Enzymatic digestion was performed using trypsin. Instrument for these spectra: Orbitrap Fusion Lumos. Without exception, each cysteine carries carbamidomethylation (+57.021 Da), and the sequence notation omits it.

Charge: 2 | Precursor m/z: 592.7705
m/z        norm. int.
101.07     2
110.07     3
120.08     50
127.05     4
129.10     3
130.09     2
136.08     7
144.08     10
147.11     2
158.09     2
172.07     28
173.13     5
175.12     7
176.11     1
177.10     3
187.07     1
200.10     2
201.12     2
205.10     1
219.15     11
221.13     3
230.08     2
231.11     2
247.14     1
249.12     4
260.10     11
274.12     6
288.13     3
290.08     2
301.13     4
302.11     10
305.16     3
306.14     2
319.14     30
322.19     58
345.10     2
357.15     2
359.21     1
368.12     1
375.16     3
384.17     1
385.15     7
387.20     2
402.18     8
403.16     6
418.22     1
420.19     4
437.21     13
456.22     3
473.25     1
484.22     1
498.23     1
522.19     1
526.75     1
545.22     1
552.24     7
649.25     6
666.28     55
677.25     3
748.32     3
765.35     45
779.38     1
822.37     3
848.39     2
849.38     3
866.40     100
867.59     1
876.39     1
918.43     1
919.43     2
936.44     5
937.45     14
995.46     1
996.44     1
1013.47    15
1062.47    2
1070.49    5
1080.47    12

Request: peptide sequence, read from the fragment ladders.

In neutral form, the 2+ precursor at m/z 592.7705 has a mass of 1183.526 Da.

y ladder from the C-terminus, baseline water + proton = 19.018:
y1 175.12: +156.10 = R
y2 322.19: +147.07 = F
y3 437.21: +115.02 = D
y4 552.24: +115.03 = D
y5 666.28: +114.04 = N
y6 765.35: +99.07 = V
y7 866.40: +101.05 = T
y8 1013.47: +147.07 = F
y9 1070.49: +57.02 = G
Last y ion to MH+: 114.04 = N

b ladder as read from the N-terminus, with a proton (1.007) as the base:
b2 172.07: +171.06 = a gap that could be G + N
b3 319.14: +147.07 = F
b4 420.19: +101.05 = T
b ion 748.32: +328.13 = a stretch of undetermined residues
Taking water and the last b ion from MH+ leaves 418.20 = a stretch of undetermined residues

The peptide matched here is NGFTVNDDFR; its mass is calculated as 1183.526 Da.

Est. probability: 99%
Peak assignments: 175.12 (y1); 322.19 (y2); 437.21 (y3); 552.24 (y4); 666.28 (y5); 765.35 (y6); 866.40 (y7); 1013.47 (y8); 1070.49 (y9); 172.07 (b2); 319.14 (b3); 420.19 (b4); 748.32 (b7); 158.09 (y1-NH3); 305.16 (y2-NH3); 848.39 (y7-H2O); 849.38 (y7-NH3); 995.46 (y8-H2O); 996.44 (y8-NH3); 498.23 (y8-H2O++); 526.75 (y9-H2O++); 301.13 (b3-H2O); 302.11 (b3-NH3); 402.18 (b4-H2O); 403.16 (b4-NH3); 144.08 (a2); 173.13 (TV-CO internal); 177.10 (GF-CO internal); 201.12 (TV internal); 205.10 (GF internal); 221.13 (FT-CO internal); 230.08 (ND internal); 231.11 (FT-H2O internal); 249.12 (FT internal); 288.13 (GFT-H2O internal); 306.14 (GFT internal); 345.10 (NDD internal); 120.08 (imm F)